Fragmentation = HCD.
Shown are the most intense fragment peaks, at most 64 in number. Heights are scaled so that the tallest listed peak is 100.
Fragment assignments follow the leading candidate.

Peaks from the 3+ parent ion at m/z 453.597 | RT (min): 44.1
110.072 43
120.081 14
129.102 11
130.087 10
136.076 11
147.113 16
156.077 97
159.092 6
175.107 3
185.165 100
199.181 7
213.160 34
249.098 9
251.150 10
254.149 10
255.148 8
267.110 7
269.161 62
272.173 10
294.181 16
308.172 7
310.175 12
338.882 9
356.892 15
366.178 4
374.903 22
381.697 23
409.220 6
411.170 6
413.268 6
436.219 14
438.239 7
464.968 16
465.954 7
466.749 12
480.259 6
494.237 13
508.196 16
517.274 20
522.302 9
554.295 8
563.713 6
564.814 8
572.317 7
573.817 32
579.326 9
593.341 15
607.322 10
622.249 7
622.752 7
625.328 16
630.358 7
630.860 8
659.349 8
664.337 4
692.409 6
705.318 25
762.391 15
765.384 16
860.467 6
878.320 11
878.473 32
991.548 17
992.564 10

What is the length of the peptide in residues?
13 amino acid residues.

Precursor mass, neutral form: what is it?
1357.769 Da, where the mass equals 3 times (m/z − 1.00728).

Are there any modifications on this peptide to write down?
No, none to report.

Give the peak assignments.
110.072 (H immonium) | 156.077 (y1) | 185.165 (a2) | 213.160 (b2) | 251.150 (y2-H2O) | 269.161 (y2) | 308.172 (GLH internal) | 366.178 (y3-H2O) | 381.697 (y7^2) | 409.220 (TGLH internal) | 438.239 (y8^2) | 466.749 (y9^2) | 517.274 (y10^2) | 554.295 (y5) | 564.814 (y11-H2O^2) | 573.817 (y11^2) | 607.322 (y6-H2O) | 625.328 (y6) | 630.358 (y12^2) | 630.860 (y12^2 M+1) | 762.391 (y7)

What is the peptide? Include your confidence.
VLLTGLHAVADIH, probability 99%

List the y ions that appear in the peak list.
y1, y2, y5, y6, y7, y8, y9, y10, y11 and y12.

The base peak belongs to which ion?
m/z: 185.165 | Ion: a2 | Description: the first 2 residues (VL), charge 1+, minus CO